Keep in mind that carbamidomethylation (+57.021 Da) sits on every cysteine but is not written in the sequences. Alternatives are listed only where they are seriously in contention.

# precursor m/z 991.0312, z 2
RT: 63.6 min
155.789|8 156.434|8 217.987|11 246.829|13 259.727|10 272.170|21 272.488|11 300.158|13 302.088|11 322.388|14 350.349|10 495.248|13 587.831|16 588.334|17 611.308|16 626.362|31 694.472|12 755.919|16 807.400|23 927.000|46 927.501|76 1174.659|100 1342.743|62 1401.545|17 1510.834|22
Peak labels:
272.170	y2
626.362	y6
1174.659	y12
587.831	y12²⁺
1342.743	y14
1510.834	y16
755.919	y16²⁺
927.000	y20²⁺
807.400	b10
588.334	y12²⁺ iso1
927.501	y20²⁺ iso1
What it could be:
  GAPSTGPAPAPGPTPVPASVPR: strong
Elemental formula: C88H141N25O27
Calculated monoisotopic mass: 1980.0429 Da
Share of listed intensity explained: 72%
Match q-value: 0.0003
Measured neutral mass: 1980.048 Da
Stretches of unproven order: G1-A2, P3-G6, P7-A8, P9-A10, P11-V16, P17-V20, P21-R22

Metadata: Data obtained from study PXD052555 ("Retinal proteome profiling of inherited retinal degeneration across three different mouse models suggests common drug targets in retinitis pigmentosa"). The specimen is from Mus musculus. Conditions of this sample: material: retina; genotype: Pde6b rd10 homozygous; health: retinitis pigmentosa model; time: postnatal day 38; setting: dark rearing to postnatal day 28, then cyclic light rearing for 9 days; sex: female. The proteins were cleaved with trypsin. The peptide ions were fragmented by HCD; the mass spectrometer was Q Exactive.